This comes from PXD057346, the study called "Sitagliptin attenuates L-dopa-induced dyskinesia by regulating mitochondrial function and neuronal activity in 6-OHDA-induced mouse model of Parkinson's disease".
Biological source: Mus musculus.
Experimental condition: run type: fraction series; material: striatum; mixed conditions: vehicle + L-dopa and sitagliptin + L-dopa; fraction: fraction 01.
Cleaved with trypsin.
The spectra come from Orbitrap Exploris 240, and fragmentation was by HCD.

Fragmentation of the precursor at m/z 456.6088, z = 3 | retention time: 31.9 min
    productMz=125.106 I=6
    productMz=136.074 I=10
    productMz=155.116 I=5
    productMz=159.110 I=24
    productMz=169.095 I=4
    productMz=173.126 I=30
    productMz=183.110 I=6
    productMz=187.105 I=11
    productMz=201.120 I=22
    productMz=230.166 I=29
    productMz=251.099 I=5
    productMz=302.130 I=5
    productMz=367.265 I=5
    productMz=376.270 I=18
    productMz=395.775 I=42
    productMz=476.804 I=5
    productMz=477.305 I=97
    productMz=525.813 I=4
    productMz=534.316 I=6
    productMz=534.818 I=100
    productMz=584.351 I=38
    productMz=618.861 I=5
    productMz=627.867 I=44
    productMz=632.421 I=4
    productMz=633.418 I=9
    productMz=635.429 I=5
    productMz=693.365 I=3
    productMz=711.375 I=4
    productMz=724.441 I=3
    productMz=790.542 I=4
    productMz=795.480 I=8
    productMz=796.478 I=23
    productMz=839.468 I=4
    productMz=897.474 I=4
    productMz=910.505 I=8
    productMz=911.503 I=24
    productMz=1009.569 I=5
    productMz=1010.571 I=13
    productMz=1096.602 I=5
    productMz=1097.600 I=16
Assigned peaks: y1 +K[TMT6plex] 376.270, y2^2+ +K[TMT6plex] 367.265, y3 +G 790.542, y3^2+ 395.775, y4^2+ +Y 477.305, y5^2+ +D 534.818, y6^2+ +V 584.351, y7^2+ +S 627.867, b2 +LS 201.120, y5-H2O^2+ 525.813, y7-H2O^2+ 618.861, b2-H2O 183.110, a2 173.126, int SV-CO 159.110, int SV-H2O 169.095, int SV 187.105, int SVD 302.130, int DYGK[TMT6plex] 693.365, Imm-Y 136.074, intact tag 230.166
Candidate peptides:
- LSVDYGK[TMT6plex]K[TMT6plex] | 0.99
Precursor mass error: -13.2 ppm
Bond coverage: 7 of 7